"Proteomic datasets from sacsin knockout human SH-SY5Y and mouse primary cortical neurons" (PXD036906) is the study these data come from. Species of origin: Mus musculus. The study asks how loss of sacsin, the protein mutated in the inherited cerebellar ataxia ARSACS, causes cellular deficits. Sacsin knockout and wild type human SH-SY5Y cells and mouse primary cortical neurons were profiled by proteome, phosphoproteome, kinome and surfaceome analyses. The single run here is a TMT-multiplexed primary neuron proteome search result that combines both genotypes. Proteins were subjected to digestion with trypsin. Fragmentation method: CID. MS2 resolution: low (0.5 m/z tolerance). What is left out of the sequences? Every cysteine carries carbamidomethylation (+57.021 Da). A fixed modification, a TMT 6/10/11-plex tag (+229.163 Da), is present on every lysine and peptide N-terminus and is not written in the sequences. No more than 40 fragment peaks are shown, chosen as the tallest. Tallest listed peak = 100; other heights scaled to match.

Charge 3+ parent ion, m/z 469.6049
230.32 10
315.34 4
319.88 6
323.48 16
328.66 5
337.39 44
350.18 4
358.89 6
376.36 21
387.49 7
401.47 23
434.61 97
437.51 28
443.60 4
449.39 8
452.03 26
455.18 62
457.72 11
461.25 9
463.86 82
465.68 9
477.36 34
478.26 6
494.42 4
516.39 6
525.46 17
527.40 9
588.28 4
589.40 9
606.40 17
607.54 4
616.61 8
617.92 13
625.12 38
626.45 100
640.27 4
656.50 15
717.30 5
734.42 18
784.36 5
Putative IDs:
- RGTEQETK 99%
Mods: only the fixed ones; Theoretical neutral mass: 1405.7931 Da; Mass error: -0.2 ppm; Cleavages seen: 4 of 7; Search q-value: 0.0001; Neutral mass: 1405.793 Da
Fragment assignments:
337.39 b4++
358.89 y4-H2O++
376.36 y1+
401.47 b5++
463.86 parent-H2O+++
465.68 b6++
477.36 y2+
478.26 y2+ isotope
527.40 b3-NH3+
588.28 y3-H2O+
589.40 y3-NH3+
606.40 y3+
607.54 y3+ isotope
734.42 y4+